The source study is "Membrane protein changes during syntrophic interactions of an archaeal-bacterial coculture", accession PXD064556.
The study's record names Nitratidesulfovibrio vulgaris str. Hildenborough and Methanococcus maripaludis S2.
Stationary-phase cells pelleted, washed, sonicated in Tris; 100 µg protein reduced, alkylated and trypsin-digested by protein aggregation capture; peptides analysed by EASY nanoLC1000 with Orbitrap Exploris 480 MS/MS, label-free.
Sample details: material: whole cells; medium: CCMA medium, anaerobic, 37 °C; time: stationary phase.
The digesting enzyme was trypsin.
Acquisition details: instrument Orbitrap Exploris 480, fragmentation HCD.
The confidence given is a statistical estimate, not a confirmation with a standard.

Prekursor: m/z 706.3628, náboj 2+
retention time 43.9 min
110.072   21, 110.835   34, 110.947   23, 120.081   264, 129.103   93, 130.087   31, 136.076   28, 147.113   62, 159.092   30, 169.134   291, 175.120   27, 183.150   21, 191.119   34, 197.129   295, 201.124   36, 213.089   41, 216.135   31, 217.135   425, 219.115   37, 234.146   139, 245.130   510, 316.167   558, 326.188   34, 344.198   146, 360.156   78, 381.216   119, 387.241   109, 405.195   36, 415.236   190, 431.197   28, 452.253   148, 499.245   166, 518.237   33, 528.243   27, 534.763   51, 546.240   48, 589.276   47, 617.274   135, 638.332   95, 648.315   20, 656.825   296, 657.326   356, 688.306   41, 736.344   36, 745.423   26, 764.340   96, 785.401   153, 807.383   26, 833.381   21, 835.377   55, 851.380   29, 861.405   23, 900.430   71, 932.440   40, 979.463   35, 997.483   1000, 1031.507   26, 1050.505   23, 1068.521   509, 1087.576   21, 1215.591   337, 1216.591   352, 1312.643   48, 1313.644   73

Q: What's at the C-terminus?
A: The residue is lysine (K).

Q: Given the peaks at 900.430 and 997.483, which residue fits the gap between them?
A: The two peaks differ by 97.053; this matches proline (P), residue mass 97.053.

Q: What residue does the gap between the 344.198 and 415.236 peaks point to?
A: That is a gap of 71.038, so it matches alanine (A) (residue mass 71.037).

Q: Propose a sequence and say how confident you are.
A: VPFAPDFWAFSK (secure, 99%)

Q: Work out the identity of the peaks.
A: imm F = 120.081; y1-H2O = 129.103; y1-NH3 = 130.087; y1 = 147.113; imm W = 159.092; a2 = 169.134; internal FA-CO = 191.119; b2 = 197.129; internal PD = 213.089; y2-H2O = 216.135; internal PF-CO = 217.135; internal FA = 219.115; y2 = 234.146; internal PF = 245.130; internal PFA = 316.167; b3-H2O = 326.188; b3 = 344.198; internal PDF = 360.156; y3 = 381.216; a4 = 387.241; internal FWA = 405.195; b4 = 415.236; internal FAPD = 431.197; y4 = 452.253; y8++ = 499.245; y9++ = 534.763; internal PDFW = 546.240; internal PDFWA = 617.274; y5 = 638.332; y11-NH3++ = 648.315; y11++ = 656.825; y11++ M+1 = 657.326; internal PDFWAF = 764.340; y6 = 785.401; y7 = 900.430; y8-H2O = 979.463; y8 = 997.483; b9 = 1031.507; y9-H2O = 1050.505; y9 = 1068.521; y10 = 1215.591; y10 M+1 = 1216.591; y11 = 1312.643; y11 M+1 = 1313.644

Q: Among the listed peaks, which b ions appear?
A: b2, b3, b4 and b9.